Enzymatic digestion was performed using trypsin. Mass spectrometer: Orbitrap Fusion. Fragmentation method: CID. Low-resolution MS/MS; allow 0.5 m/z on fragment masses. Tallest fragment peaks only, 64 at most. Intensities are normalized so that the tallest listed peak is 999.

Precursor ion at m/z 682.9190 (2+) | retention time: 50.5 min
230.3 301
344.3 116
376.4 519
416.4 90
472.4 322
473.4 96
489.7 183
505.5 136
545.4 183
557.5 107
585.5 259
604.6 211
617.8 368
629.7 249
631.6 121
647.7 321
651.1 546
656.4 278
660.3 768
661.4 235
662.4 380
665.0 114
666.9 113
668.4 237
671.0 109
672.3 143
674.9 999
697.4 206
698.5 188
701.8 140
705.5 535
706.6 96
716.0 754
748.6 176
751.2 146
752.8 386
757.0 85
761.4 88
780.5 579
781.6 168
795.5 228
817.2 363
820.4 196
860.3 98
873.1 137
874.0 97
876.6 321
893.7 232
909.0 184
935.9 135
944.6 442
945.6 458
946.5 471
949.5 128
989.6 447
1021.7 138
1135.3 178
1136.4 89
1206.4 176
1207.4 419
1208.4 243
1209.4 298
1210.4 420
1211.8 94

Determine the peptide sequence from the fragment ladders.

The precursor has m/z 682.9190 and charge 2+, which gives a neutral mass of 1363.823 Da.

In the y series, reading runs from the C-terminus and begins at water plus a proton (19.018):
y1 376.4: +357.4 = K(+229.16)
y2 489.7: +113.3 = L/I
y3 617.8: +128.1 = Q
y4 780.5: +162.7 = Y
y5 893.7: +113.2 = L/I
y6 1021.7: +128.0 = Q
From the final y ion to the whole peptide (MH+): 343.1 = N with the terminal +229.16

b series, reading in from the N-terminus, initial value a proton (1.007):
b1 344.3: +343.3 = N with the terminal +229.16
b2 472.4: +128.1 = Q
b3 585.5: +113.1 = L/I
b4 748.6: +163.1 = Y
b5 876.6: +128.0 = Q
b6 989.6: +113.0 = L/I
Going from the last b ion to the whole peptide (MH+ minus water): 357.2 = K(+229.16)

The sequence assigned to this spectrum is (tmt)-NQIYQIK(tmt), and its computed mass is 1363.823 Da. The ladders do not distinguish L from I.

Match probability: 0.99
Fragment assignments: b1 (344.3), y1 (376.4), b2 (472.4), b2+i (473.4), y2 (489.7), a3 (557.5), b3 (585.5), y3 (617.8), b4 (748.6), y4 (780.5), y4+i (781.6), b5 (876.6), y5 (893.7), b6 (989.6), y6 (1021.7)